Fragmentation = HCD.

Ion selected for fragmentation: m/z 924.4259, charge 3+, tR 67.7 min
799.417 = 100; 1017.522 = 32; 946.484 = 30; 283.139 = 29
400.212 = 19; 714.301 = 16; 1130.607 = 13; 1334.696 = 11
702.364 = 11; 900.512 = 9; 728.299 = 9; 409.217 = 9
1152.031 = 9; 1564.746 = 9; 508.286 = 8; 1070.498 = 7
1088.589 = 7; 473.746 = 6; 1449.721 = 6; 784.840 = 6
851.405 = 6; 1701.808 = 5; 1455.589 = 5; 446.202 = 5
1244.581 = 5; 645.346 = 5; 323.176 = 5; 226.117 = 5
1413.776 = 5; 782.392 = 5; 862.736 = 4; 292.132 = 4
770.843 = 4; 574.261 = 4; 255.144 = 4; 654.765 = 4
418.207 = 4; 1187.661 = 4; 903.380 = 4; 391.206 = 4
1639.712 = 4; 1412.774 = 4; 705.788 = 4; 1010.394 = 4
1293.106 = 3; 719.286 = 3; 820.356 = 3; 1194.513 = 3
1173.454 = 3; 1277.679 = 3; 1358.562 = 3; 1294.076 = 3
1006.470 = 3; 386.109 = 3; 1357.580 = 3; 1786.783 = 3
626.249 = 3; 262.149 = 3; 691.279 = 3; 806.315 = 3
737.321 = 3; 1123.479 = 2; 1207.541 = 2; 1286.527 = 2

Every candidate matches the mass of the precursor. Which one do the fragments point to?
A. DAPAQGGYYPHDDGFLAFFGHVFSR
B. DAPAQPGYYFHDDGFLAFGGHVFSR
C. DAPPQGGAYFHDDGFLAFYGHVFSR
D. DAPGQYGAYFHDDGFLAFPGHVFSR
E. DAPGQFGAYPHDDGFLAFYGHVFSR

DAPGQYGAYFHDDGFLAFPGHVFSR (D).

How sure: 99%
Peak identities:
mz,ion
226.117,int. APG
262.149,y2+
283.139,int. PGQ
323.176,y5++
391.206,y3-H2O+
400.212,y7++
409.217,y3+
446.202,int. PGQY
473.746,y8++
508.286,y4+
574.261,int. PGQYGA
645.346,y5+
702.364,y6+
719.286,b13++
782.392,y7-NH3+
799.417,y7+
851.405,y15++
946.484,y8+
1006.470,y17++
1017.522,y9+
1070.498,y19++
1123.479,b21-H2O++
1130.607,y10+
1152.031,y20++
1207.541,y21-NH3++
1244.581,y22++
1277.679,y11+
1293.106,y23++
1334.696,y12+
1449.721,y13+
1564.746,y14+
1701.808,y15+